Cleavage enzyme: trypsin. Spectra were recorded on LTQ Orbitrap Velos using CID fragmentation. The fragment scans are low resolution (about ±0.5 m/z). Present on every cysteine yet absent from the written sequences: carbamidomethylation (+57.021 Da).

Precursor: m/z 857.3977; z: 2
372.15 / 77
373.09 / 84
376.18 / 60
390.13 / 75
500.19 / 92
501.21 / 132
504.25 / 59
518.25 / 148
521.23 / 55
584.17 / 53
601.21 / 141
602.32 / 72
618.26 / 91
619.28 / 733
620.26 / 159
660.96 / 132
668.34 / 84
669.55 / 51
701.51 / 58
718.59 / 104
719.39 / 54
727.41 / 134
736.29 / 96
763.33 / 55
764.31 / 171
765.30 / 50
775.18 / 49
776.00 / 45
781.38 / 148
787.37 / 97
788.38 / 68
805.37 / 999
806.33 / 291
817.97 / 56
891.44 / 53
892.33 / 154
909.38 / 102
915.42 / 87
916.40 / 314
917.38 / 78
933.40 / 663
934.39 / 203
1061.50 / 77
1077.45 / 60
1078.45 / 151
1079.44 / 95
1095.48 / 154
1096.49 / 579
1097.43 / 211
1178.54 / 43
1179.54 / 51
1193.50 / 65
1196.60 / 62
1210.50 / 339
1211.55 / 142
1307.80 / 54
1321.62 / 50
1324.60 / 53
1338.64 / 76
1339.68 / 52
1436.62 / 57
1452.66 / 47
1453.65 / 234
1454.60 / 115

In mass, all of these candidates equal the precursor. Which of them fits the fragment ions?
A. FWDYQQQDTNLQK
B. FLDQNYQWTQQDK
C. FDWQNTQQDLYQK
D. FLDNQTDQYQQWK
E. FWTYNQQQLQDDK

B. b and y ions matched in the spectrum: 1 for A, 20 for B, 0 for C, 8 for D and 3 for E.

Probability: 0.99
Ions assigned: {"372.15": "y3-18", "373.09": "y3-17", "376.18": "b3", "390.13": "y3", "500.19": "y4-18", "501.21": "y4-17", "504.25": "b4", "518.25": "y4", "601.21": "b5-17", "618.26": "b5", "619.28": "y5", "620.26": "y5 isotope", "660.96": "y10-18^2+", "727.41": "y11^2+", "763.33": "b6-18", "764.31": "b6-17", "765.30": "b6-17 isotope", "781.38": "b6", "787.37": "y6-18", "805.37": "y6", "806.33": "y6 isotope", "891.44": "b7-18", "892.33": "b7-17", "909.38": "b7", "915.42": "y7-18", "916.40": "y7-17", "917.38": "y7-17 isotope", "933.40": "y7", "934.39": "y7 isotope", "1077.45": "b8-18", "1078.45": "b8-17 or y8-18", "1095.48": "b8", "1096.49": "y8", "1097.43": "y8 isotope", "1178.54": "b9-18", "1179.54": "b9-17", "1193.50": "y9-17", "1196.60": "b9", "1210.50": "y9", "1211.55": "y9 isotope", "1321.62": "y10-17", "1324.60": "b10", "1338.64": "y10", "1339.68": "y10 isotope", "1436.62": "y11-17", "1452.66": "b11", "1453.65": "y11", "1454.60": "y11 isotope"}